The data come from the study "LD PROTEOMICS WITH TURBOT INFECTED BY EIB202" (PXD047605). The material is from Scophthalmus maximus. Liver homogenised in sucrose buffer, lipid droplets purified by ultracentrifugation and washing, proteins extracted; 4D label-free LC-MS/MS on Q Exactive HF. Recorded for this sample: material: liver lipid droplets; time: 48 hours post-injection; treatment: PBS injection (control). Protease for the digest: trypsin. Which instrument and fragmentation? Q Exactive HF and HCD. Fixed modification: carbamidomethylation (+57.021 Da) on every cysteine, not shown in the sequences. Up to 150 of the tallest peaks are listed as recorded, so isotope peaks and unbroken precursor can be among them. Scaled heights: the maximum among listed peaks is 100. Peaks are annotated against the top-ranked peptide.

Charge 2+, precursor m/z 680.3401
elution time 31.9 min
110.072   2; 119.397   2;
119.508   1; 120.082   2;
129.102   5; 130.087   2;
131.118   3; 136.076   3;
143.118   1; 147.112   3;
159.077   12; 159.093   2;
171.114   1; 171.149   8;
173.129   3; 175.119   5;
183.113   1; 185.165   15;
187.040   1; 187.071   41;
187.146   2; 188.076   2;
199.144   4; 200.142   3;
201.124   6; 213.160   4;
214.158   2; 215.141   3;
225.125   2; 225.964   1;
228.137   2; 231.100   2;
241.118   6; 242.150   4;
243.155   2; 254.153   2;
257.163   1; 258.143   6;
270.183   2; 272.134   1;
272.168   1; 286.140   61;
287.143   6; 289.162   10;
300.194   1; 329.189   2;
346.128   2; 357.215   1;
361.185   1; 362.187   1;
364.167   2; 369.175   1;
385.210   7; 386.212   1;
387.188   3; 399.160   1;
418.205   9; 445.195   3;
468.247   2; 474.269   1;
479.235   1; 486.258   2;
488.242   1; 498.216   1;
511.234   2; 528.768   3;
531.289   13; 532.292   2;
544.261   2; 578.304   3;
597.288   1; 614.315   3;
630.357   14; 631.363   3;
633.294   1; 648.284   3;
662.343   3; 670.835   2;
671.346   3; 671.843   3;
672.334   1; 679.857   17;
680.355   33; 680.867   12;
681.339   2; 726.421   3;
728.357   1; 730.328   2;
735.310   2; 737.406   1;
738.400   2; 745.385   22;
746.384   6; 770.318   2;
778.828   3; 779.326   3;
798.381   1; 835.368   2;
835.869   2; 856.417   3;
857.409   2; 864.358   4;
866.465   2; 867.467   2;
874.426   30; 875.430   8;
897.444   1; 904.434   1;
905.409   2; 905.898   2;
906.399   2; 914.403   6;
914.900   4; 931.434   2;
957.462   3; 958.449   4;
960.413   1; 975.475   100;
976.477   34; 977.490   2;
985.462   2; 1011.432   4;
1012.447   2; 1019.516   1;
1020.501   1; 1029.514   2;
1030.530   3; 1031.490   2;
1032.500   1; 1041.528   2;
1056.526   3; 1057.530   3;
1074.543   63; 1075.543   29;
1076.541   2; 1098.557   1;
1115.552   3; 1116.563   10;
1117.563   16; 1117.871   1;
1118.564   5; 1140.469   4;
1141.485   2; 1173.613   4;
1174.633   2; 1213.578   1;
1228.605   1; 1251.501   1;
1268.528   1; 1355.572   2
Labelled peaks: y1 (175.119); y2 (289.162); y3 (418.205); y4 (531.289); y5 (630.357); y6 (745.385); y7 (874.426); y8 (975.475); y8^2 (488.242); y9 (1074.543); y10 (1173.613); b2 (187.071); b3 (286.140); b4 (385.210); b5 (486.258); b7 (730.328); y2-17 (272.134); y6-17 (728.357); y7-18 (856.417); y7-17 (857.409); y8-18 (957.462); y8-17 (958.449); y8-18^2 (479.235); y9-18 (1056.526); y9-18^2 (528.768); y10-18^2 (578.304); y11-17^2 (614.315); b5-18 (468.247); b6-18 (597.288); a2 (159.077); a3 (258.143); a4 (357.215); internal-AV-28 (143.118); internal-AV (171.114); internal-VV-28 (171.149); internal-VT-28 (173.129); internal-VT-18 (183.113); internal-VL-28 (185.165); internal-VV (199.144); internal-VT (201.124); internal-VL (213.160); internal-TE (231.100); internal-AVV (270.183); internal-VVT (300.194); internal-TED (346.128); internal-VTED (445.195); b2 isotope (188.076); b3 isotope (287.143); b4 isotope (386.212); y4 isotope (532.292); y5 isotope (631.363); y6 isotope (746.384); y7 isotope (875.430); y8 isotope (976.477); y9-18 isotope (1057.530); y9 isotope (1075.543); y9 2nd isotope (1076.541)
Best match: DAVVTEDVLENR, near certain
Mods: none; Theoretical neutral mass: 1358.6678 Da; Explained intensity: 68%; Bonds covered: 10 of 11; Order taken from the database: D1-A2